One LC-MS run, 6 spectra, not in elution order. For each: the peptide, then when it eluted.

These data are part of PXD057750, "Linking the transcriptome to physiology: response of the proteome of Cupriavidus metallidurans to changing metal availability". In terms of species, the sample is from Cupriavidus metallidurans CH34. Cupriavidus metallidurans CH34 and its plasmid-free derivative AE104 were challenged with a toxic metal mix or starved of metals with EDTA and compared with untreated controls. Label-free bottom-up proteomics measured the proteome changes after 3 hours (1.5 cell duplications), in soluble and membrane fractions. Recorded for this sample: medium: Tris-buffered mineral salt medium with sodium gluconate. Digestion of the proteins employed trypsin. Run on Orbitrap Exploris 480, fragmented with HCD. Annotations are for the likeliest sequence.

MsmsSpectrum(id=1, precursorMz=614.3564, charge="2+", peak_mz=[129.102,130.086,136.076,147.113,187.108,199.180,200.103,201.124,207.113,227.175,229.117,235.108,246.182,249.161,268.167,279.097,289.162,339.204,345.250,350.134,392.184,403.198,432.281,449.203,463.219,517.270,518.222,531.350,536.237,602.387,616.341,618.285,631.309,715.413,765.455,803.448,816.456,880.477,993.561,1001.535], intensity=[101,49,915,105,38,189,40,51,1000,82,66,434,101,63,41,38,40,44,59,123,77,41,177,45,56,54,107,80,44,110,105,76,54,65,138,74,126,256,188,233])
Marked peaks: {"y2+": 289.162, "y4+": 517.270, "y5+": 616.341, "y6+": 715.413, "y7+": 816.456, "y9+": 1001.535, "b2+": 227.175, "a2+": 199.180}
ID: ILGQTVVVENR
Posterior probability: 99%
Likely interfering peptide: AYLDYAVSVVK, charge 2, m/z 614.33; its peaks: y1+ 147.113, b2+ 235.108, y2+ 246.182, y3+ 345.250, y4+ 432.281, b4+ 463.219, y5+ 531.350, y6+ 602.387, y7+ 765.455, y8+ 880.477, y9+ 993.561
tR = 86.8 min

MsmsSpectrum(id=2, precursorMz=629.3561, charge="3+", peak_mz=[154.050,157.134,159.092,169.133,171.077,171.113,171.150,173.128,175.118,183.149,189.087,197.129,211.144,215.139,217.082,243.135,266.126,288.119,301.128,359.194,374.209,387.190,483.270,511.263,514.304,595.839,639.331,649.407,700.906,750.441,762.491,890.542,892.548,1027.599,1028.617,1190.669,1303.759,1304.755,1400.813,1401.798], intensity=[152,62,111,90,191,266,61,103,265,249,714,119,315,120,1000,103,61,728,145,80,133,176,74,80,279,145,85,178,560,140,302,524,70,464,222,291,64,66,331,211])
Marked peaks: {"y1+": 175.118, "y5+": 649.407, "y6+": 762.491, "y7+": 890.542, "y8+": 1027.599, "y8++": 514.304, "y9+": 1190.669, "y9++": 595.839, "y10+": 1303.759, "y11+": 1400.813, "y11++": 700.906, "y12++": 750.441, "b2+": 217.082, "b3+": 288.119, "b4+": 387.190, "a2+": 189.087, "a4+": 359.194, "int VP-CO": 169.133, "int AV": 171.113, "int PL-CO": 183.149, "int VP": 197.129, "int PL": 211.144, "int HQ": 266.126, "int YH": 301.128, "int PLY": 374.209, "int PLYH": 511.263, "y10+ isotope": 1304.755}
ID: SEAVVPLYHQIYVVLR
Posterior probability: 99%
tR = 121.0 min

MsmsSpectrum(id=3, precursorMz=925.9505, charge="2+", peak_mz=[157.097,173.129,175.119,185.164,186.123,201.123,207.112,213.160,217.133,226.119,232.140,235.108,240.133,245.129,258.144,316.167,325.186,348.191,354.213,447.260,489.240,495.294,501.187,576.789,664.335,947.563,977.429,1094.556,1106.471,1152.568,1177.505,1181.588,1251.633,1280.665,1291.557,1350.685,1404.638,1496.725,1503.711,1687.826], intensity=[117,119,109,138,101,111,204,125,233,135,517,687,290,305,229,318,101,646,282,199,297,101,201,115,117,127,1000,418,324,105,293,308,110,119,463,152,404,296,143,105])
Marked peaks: {"y1+": 175.119, "y2+": 232.140, "y5+": 489.240, "y9+": 977.429, "y10+": 1106.471, "y11+": 1177.505, "y12+": 1291.557, "y13+": 1404.638, "y14+": 1503.711, "b2+": 235.108, "b3+": 348.191, "b4+": 447.260, "a2+": 207.112, "int IV-CO": 185.164, "int IV": 213.160}
ID: AYIVLNAEPEFDAADGR
Posterior probability: 99%
Likely interfering peptide: GVTVNTVSPGYIATDMVK, charge 2, m/z 926.48; its peaks: b2+ 157.097, b3+ 258.144, y6+ 664.335, y10+ 1094.556, y11+ 1181.588
tR = 98.1 min

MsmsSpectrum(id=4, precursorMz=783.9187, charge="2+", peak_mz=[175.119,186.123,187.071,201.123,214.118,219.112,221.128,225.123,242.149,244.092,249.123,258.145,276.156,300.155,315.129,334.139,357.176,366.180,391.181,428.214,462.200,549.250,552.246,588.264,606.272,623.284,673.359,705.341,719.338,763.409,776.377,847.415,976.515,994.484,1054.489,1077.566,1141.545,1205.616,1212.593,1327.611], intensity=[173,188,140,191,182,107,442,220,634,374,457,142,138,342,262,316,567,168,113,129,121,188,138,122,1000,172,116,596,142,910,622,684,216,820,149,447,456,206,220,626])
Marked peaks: {"y1+": 175.119, "y6+": 763.409, "y8+": 976.515, "y9+": 1077.566, "y10+": 1205.616, "b2+": 249.123, "a2+": 221.128}
ID: TFIQTNVPSYLQR
Posterior probability: 99%
Likely interfering peptide: IQDAFFAAVGGTDEK, charge 2, m/z 784.88; its peaks: b2+ 242.149, y2+ 276.156, b3+ 357.176, y3+ 391.181, b4+ 428.214, y5+ 549.250, y6+ 606.272, y7+ 705.341, y8+ 776.377, y9+ 847.415, y10+ 994.484, y11+ 1141.545, y12+ 1212.593, y13+ 1327.611
tR = 87.7 min

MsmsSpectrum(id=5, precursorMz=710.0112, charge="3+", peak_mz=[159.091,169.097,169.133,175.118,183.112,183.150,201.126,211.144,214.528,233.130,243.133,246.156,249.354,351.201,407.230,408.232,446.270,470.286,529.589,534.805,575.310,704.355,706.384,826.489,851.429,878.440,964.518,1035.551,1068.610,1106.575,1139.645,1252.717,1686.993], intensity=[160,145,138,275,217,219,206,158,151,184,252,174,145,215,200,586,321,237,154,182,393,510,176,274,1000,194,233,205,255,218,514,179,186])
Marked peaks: {"y1+": 175.118, "y2+": 246.156, "y4+": 446.270, "y5+": 575.310, "y6+": 704.355, "y7+": 851.429, "y8+": 964.518, "y9+": 1035.551, "y10+": 1106.575}
ID: SDLQTNESFAALFEESIAR
Posterior probability: 99%
tR = 154.8 min

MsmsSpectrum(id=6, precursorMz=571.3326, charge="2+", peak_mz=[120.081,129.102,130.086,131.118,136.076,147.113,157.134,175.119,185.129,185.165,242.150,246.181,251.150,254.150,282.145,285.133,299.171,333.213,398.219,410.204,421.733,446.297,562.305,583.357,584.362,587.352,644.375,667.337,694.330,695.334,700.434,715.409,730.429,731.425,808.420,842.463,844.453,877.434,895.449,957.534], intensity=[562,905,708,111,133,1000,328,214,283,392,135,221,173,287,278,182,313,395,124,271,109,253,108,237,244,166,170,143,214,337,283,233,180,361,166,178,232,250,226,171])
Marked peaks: {"y1+": 175.119, "y5+": 587.352, "y6+": 644.375, "y7+": 715.409, "y8+": 844.453, "y9+": 957.534, "b2+": 185.129, "a2+": 157.134}
ID: ALLEAGIDLAR
Posterior probability: 99%
tR = 90.6 min